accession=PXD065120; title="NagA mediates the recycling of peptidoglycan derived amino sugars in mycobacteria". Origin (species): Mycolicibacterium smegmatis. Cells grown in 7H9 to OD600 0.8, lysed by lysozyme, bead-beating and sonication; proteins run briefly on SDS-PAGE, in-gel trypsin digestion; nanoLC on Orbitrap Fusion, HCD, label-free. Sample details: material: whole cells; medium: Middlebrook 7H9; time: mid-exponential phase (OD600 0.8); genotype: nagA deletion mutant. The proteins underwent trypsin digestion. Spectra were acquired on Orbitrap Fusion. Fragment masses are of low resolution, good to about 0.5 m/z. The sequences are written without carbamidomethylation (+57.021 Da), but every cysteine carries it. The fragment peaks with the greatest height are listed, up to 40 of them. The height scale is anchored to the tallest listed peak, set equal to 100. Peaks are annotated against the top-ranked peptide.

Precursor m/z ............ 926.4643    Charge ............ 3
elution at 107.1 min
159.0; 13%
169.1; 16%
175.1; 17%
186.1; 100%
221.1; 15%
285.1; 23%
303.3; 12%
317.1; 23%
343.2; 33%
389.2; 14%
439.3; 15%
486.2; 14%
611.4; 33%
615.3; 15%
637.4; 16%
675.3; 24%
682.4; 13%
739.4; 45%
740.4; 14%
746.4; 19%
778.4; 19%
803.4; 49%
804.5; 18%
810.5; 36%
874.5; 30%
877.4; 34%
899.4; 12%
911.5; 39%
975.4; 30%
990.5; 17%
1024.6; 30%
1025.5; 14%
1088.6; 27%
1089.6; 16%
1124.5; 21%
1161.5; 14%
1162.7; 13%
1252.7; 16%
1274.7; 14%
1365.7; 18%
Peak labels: 175.1 [y1] | 343.2 [y3] | 675.3 [y6] | 746.4 [y7] | 803.4 [y8] | 874.5 [y9] | 975.4 [y10] | 1088.6 [y11] | 186.1 [b2] | 285.1 [b3] | 899.4 [b9] | 1161.5 [b11] | 1274.7 [b12] | 169.1 [b2-NH3] | 804.5 [y8 M+1] | 1089.6 [y11 M+1]
Leading candidate: ANVPASMVEYVIMGQVLTAGAGQM(ox)PAR - confident, 99%
Mods: oxidation on M24 | Calculated monoisotopic mass: 2776.3710 Da | Precursor error: +0.0 ppm | Backbone bonds with an ion: 13 of 26 | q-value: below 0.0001 | Protein's organism: Mycolicibacterium smegmatis | Residues whose order the peaks leave open: A1-N2, P4-E9, Y10-V11, M13-V16, G22-M24, P25-A26